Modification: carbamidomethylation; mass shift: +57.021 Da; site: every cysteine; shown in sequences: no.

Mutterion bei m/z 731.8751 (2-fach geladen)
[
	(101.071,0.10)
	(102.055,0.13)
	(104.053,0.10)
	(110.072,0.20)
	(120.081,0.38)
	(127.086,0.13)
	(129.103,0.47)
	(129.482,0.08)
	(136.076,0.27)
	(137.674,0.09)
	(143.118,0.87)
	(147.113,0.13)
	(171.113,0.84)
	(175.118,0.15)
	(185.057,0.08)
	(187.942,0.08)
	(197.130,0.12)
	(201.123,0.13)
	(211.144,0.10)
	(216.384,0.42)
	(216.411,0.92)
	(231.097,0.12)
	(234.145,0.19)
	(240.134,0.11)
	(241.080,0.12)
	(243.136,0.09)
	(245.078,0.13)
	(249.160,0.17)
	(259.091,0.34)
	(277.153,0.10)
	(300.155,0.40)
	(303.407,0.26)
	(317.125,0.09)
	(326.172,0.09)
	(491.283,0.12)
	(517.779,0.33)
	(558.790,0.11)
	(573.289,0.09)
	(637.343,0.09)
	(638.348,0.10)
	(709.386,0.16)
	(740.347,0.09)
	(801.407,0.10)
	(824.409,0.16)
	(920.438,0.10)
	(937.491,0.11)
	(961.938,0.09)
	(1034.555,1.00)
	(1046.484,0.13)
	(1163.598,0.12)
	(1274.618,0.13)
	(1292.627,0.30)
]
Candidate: AVEEPLN(deam)AFKESK
Confidence: secure
Next best: none
Precursor error: +0.4 ppm
Intensity explained: 60%
Cleavages seen: 10 of 12
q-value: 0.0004
Protein: Leukocyte surface antigen CD47 (CD47, Q08722)
Residues: 305-317
Protein's organism: Homo sapiens
Observed mass: 1461.736 Da
Order not fixed by the main ion series: A1-V2, K10-E11
Fragment annotation:
147.113	y1
234.145	y2
491.283	y4
638.348	y5
709.386	y6
824.409	y7
937.491	y8
1034.555	y9
517.779	y9^2+
1163.598	y10
1292.627	y11
171.113	b2
300.155	b3
129.103	y1-H2O
573.289	y10-H2O^2+
1274.618	y11-H2O
143.118	a2
211.144	PL internal
231.097	EE-CO internal
241.080	EE-H2O internal
259.091	EE internal
326.172	PLN(deam) internal
102.055	imm. E
120.081	imm. F

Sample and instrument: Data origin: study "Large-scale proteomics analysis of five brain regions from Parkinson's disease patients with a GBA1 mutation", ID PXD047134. Source organism: Homo sapiens. The sample: material: brain tissue; clinical group: idiopathic Parkinson's disease. Digested with trypsin. Instrument: Q Exactive HF (fragmentation by HCD).